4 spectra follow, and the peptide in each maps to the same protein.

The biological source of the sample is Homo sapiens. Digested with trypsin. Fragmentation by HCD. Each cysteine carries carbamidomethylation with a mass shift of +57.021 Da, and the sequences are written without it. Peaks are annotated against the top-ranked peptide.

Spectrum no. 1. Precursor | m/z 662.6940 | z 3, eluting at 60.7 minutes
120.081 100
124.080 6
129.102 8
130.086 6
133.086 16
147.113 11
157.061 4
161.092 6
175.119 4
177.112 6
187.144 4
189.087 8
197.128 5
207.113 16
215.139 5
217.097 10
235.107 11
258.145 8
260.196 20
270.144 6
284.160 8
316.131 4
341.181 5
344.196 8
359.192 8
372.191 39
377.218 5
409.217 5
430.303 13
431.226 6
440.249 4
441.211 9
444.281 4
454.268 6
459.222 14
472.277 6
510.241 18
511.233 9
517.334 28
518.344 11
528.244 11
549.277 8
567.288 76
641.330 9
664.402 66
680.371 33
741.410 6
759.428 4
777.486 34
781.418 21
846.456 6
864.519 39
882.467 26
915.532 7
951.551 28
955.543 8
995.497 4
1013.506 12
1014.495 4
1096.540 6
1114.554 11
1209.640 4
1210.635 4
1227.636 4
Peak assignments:
175.12  y1+
409.22  y3+
567.29  y5+
680.37  y6+
781.42  y7+
882.47  y8+
1013.51  y9+
1114.55  y10+
1227.64  y11+
189.09  b2+
359.19  b4+
472.28  b5+
759.43  b8+
549.28  y5-H2O+
995.50  y9-H2O+
1096.54  y10-H2O+
284.16  b3-H2O+
341.18  b4-H2O+
454.27  b5-H2O+
741.41  b8-H2O+
955.54  b10-H2O+
161.09  a2+
444.28  a5+
187.14  int IT-CO
197.13  int IT-H2O
207.11  int FS-CO
215.14  int IT
217.10  int FS-H2O
235.11  int FS
258.15  int SLG
120.08  Imm-F
Peptide matches:
* TSLGITSVLTMTTLGTFSR (good, 90%)

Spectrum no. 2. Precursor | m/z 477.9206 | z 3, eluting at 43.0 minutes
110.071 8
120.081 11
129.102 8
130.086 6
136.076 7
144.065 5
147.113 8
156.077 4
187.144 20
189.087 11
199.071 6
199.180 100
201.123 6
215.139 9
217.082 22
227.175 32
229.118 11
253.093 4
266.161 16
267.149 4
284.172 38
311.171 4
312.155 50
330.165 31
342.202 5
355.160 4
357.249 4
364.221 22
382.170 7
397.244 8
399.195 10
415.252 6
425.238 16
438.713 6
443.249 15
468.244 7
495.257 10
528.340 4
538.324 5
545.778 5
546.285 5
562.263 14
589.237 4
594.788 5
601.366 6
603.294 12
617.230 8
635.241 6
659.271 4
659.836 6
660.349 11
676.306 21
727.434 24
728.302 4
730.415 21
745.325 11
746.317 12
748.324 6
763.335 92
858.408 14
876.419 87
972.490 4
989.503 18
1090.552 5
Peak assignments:
147.11  y1+
284.17  y2+
399.20  y3+
562.26  y4+
676.31  y5+
763.34  y6+
382.17  y6++
876.42  y7+
438.71  y7++
989.50  y8+
495.26  y8++
1090.55  y9+
545.78  y9++
603.29  y10++
659.84  y11++
227.18  b2+
342.20  b3+
443.25  b4+
129.10  y1-H2O+
130.09  y1-NH3+
266.16  y2-H2O+
659.27  y5-NH3+
745.33  y6-H2O+
858.41  y7-H2O+
425.24  b4-H2O+
538.32  b5-H2O+
199.18  a2+
415.25  a4+
187.14  int TI-CO
189.09  int N(deam)T-CO
199.07  int N(deam)T-H2O
201.12  int LS
215.14  int TI
217.08  int N(deam)T
229.12  int LN(deam)
253.09  int DH
312.16  int LN(deam)T-H2O
330.17  int LN(deam)T
110.07  Imm-H
136.08  Imm-Y
Peptide matches:
* ILN(deam)TILSNYDHK (firm, 99%)

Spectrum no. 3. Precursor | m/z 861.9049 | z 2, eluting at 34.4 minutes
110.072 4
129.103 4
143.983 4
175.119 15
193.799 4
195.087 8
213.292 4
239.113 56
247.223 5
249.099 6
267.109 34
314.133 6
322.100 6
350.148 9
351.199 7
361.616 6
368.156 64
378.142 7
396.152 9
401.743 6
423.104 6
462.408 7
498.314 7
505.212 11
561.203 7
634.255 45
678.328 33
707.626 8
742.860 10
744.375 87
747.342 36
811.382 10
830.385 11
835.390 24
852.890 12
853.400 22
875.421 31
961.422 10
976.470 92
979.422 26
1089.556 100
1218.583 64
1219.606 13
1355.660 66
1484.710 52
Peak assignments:
175.12  y1+
744.38  y6+
875.42  y7+
976.47  y8+
1089.56  y9+
1218.58  y10+
1355.66  y11+
678.33  y11++
1484.71  y12+
742.86  y12++
811.38  y13++
239.11  b2+
368.16  b3+
505.21  b4+
634.26  b5+
747.34  b6+
979.42  b8+
350.15  b3-H2O+
830.39  b7-H2O+
961.42  b8-H2O+
852.89  p-H2O++
853.40  p-NH3++
249.10  int HE-H2O
267.11  int HE
378.14  int EHE-H2O
396.15  int EHE
110.07  Imm-H
Peptide matches:
* THEHEITMPNQMVR (firm, 99%)

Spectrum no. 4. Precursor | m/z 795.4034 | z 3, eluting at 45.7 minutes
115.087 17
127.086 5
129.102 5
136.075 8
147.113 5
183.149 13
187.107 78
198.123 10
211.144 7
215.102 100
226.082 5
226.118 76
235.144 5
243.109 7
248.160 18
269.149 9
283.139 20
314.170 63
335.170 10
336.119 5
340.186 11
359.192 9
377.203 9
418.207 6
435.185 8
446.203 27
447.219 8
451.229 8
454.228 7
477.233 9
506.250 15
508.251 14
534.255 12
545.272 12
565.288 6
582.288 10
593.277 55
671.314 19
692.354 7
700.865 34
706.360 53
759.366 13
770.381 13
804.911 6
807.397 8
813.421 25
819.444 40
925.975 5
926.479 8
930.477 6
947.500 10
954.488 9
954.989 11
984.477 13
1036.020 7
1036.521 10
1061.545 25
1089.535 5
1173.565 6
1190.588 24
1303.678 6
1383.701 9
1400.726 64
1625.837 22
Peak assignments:
147.11  y1+
248.16  y2+
377.20  y3+
506.25  y4+
593.28  y5+
706.36  y6+
819.44  y7+
947.50  y8+
1061.55  y9+
1190.59  y10+
1303.68  y11+
1400.73  y12+
700.87  y12++
1625.84  y14+
813.42  y14++
925.98  y16++
954.49  y17++
1036.02  y18++
215.10  b2+
314.17  b3+
477.23  b4+
534.26  b5+
759.37  b7+
984.48  b9+
129.10  y1-H2O+
359.19  y3-H2O+
930.48  y8-NH3+
1173.57  y10-NH3+
1383.70  y12-NH3+
692.35  y12-NH3++
804.91  y14-NH3++
187.11  a2+
183.15  int PL-CO
198.12  int PQ-CO
211.14  int PL
226.12  int PQ
243.11  int NQ
283.14  int GPQ
340.19  int PLE
446.20  int YGPQ
451.23  int PQPQ
454.23  int PLEN
582.29  int PLENQ
136.08  Imm-Y
926.48  y16++ M+1
954.99  y17++ M+1
1036.52  y18++ M+1
Peptide matches:
* DVVYGPQPQPLENQLLSEETK (firm, 99%)

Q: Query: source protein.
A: Gamma-aminobutyric acid receptor subunit epsilon (GABRE, P78334).

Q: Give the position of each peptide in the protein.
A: DVVYGPQPQPLENQLLSEETK (35-55), ILNTILSNYDHK (74-85), THEHEITMPNQMVR (163-176), TSLGITSVLTMTTLGTFSR (310-328).

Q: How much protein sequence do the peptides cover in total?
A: 66/506 residues (13%).